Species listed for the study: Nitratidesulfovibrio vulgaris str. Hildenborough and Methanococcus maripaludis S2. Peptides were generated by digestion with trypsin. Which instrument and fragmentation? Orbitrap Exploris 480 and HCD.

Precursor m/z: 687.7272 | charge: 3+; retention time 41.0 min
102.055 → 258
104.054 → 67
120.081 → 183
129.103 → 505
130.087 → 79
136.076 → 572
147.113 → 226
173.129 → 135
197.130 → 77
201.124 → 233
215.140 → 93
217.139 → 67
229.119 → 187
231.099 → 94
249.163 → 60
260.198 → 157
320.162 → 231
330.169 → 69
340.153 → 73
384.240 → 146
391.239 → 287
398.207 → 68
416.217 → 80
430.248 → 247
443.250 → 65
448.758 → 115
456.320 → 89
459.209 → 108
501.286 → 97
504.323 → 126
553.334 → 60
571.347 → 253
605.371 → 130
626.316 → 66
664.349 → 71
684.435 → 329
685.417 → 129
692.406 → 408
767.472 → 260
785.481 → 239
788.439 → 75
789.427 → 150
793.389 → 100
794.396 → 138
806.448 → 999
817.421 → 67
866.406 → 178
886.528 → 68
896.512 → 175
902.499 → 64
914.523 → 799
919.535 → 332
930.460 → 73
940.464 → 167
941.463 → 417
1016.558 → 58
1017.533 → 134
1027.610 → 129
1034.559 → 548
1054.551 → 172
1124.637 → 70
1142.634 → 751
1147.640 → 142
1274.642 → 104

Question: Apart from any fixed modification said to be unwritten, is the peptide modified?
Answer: Nope.

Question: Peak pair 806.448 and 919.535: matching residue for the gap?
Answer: Subtraction gives 113.087, which matches the residue mass of leucine or isoleucine (L/I) (113.084).

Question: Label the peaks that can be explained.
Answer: y1 at 147.113, y2 at 260.198, y3 at 391.239, y4 at 504.323, y5 at 605.371, y6 at 692.406, y7 at 806.448, y8 at 919.535, y9 at 1034.559, y10 at 1147.640, b4 at 456.320, b5 at 571.347, b6 at 684.435, b7 at 785.481, b8 at 914.523, b9 at 1027.610, b10 at 1142.634, y1-H2O at 129.103, y1-NH3 at 130.087, y7-H2O at 788.439, y7-NH3 at 789.427, y8-NH3 at 902.499, y9-H2O at 1016.558, y9-NH3 at 1017.533, b5-H2O at 553.334, b7-H2O at 767.472, b7-H2O 2+ at 384.240, b8-H2O at 896.512, b8-H2O 2+ at 448.758, a8 at 886.528, IT-H2O internal at 197.130, LD-CO internal at 201.124, IT internal at 215.140, LD internal at 229.119, TE internal at 231.099, TLD internal at 330.169, INST internal at 416.217, ITLD internal at 443.250, DLTE internal at 459.209, immonium E at 102.055, immonium M at 104.054

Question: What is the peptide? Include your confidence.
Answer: KITLDLTELDINSTIMLK - near certain, 99%
Likely also present: VGYLFEYAPWK/2 at m/z 686.86, with b3 at 320.162, y3 at 430.248, y4 at 501.286, y5 at 664.349, y6 at 793.389, y7 at 940.464